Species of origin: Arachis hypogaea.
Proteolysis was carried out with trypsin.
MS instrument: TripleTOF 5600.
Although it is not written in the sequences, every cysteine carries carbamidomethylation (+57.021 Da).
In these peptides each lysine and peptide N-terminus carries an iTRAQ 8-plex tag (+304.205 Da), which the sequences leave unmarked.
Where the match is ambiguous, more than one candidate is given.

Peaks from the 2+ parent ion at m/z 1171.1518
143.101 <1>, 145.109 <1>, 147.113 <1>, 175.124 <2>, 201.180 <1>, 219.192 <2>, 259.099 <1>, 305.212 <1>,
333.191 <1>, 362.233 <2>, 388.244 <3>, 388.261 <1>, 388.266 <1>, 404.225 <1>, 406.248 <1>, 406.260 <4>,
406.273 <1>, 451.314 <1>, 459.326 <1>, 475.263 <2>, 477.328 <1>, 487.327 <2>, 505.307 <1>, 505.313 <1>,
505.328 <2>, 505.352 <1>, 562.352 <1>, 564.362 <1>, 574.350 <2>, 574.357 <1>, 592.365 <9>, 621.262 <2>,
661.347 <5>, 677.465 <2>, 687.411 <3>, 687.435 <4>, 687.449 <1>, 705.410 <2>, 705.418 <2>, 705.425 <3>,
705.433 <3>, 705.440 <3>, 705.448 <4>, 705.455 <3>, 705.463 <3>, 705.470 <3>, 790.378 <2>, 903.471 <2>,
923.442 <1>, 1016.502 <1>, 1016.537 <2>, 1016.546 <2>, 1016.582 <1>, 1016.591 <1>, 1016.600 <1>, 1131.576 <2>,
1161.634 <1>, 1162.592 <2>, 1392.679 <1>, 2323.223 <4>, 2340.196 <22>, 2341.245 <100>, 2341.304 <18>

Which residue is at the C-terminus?
Arginine (R).

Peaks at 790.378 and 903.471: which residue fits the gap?
Gap: 113.093 | Match: leucine or isoleucine (L/I) | Residue mass: 113.084

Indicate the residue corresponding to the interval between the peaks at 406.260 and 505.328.
Peak-to-peak difference 99.068; matches valine (V), residue mass 99.068.

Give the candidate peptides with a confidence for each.
#1 TVSLPFNFDILEWAAGTR (high)

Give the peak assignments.
305.212,cleaved tag
333.191,y3
404.225,y4
406.260,b1
475.263,y5
477.328,a2
487.327,b2-H2O
505.328,b2
564.362,a3
574.350,b3-H2O
592.365,b3
661.347,y6
687.435,b4-H2O
705.448,b4
790.378,y7
903.471,y8
1016.546,y9
1131.576,y10
1162.592,precursor-NH3^2
1392.679,y12
2341.245,precursor

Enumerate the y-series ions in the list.
y3, y4, y5, y6, y7, y8, y9, y10 and y12.

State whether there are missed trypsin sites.
No missed sites.

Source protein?
Phospholipase A(1) LCAT3 (Ahy_B04g073633, A0A444ZQV9), residues 330 to 347 (not unique: other genes encoding it, 1).

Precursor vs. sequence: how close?
m/z calculated: 1171.1283. Resulting error: +20.0 ppm.